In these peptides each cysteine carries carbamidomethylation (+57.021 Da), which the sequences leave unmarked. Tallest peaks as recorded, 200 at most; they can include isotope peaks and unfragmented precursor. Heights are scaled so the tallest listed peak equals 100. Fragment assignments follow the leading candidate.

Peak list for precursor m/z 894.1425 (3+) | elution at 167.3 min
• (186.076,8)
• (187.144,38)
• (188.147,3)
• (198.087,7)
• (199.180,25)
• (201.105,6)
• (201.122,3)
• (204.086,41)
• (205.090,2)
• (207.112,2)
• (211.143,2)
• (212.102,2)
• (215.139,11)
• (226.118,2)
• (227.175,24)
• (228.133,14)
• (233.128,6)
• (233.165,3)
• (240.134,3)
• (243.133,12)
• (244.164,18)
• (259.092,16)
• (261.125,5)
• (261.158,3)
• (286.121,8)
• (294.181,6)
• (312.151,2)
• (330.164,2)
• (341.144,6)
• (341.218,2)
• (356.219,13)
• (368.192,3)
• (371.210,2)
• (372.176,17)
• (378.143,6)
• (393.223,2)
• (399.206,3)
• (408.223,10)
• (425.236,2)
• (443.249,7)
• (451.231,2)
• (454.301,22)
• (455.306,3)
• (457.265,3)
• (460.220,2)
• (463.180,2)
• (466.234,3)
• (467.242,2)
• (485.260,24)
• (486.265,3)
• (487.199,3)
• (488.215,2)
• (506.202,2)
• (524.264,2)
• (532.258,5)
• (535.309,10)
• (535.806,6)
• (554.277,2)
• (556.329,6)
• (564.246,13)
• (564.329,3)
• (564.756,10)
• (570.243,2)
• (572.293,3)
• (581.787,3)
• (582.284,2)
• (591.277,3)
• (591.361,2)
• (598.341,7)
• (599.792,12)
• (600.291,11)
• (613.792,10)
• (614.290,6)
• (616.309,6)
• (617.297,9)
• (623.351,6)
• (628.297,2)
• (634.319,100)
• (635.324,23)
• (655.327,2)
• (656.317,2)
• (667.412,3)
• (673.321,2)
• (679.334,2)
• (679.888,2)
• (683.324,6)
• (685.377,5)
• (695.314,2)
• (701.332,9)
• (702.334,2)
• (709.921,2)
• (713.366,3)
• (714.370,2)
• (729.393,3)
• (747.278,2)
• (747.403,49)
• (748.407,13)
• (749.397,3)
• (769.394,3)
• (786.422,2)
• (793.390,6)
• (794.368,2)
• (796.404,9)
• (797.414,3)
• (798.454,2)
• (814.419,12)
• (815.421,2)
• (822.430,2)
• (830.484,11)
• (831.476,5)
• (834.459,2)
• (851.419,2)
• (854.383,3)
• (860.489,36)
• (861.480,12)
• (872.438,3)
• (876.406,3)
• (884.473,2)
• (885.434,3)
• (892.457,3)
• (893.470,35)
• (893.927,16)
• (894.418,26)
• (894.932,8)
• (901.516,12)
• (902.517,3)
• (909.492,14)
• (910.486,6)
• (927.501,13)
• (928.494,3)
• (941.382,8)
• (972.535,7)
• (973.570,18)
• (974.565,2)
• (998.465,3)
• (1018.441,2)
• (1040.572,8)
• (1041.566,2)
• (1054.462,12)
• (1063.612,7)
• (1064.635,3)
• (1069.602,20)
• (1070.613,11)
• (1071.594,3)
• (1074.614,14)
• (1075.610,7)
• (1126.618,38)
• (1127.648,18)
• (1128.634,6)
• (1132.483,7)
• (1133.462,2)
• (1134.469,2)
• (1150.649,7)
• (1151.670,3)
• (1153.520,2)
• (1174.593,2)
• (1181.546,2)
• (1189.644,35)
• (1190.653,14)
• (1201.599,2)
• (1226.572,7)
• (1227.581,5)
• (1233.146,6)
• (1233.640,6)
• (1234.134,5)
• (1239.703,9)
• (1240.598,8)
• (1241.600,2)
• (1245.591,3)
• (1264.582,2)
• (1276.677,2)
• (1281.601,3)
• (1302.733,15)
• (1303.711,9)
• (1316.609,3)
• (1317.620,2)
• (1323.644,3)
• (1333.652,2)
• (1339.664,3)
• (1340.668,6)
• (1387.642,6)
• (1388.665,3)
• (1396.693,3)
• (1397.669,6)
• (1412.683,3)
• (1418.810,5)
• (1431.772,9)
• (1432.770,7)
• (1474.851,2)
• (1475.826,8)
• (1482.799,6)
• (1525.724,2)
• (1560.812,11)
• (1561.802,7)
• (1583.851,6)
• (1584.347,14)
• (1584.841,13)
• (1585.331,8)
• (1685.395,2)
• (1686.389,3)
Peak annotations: y2 +FK (294.18) | y3 +N (408.22) | y5 +PE (634.32) | y6 +L (747.40) | y7 +I (860.49) | y8 +L (973.57) | y9 +T (1074.61) | y10 +D (1189.64) | y11 +I (1302.73) | y12 +E (1431.77) | y13 +E (1560.81) | b2 +TI (215.14) | y5-H2O (616.31) | y5-NH3 (617.30) | y6-H2O (729.39) | a2 (187.14) | internal IDT (330.16) | internal PEN (341.14) | internal ILE (356.22) | internal LEE (372.18) | internal IDTL (443.25) | internal ILEE (485.26) | internal EEID (487.20) | internal PENF (488.22) | a2+i (188.15) | internal ILEE+i (486.27) | y5+i (635.32) | y6+i (748.41) | y8+i (974.57) | y9+i (1075.61) | y10+i (1190.65) | y12+i (1432.77) | y13+i (1561.80)
Hits:
  TIEQFM(ox)KILEEIDTLILPENFK - secure, 99%
PTMs: oxidation on M6 | Error: -0.9 ppm | Share of listed intensity explained: 34% | Taxon: Homo sapiens | Observed mass: 2679.406 Da

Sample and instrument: Sample organism: Homo sapiens. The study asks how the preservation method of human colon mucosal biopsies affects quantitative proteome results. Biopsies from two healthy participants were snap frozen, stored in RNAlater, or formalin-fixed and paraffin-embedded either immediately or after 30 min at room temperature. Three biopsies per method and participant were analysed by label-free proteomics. Recorded for this sample: material: colon mucosal biopsy (sigmoid colon); clinical group: healthy; treatment: snap frozen; time: 0 min before stabilization; method: label-free nanoLC-MS/MS, Q Exactive Plus, positive HCD. Fragmentation by HCD.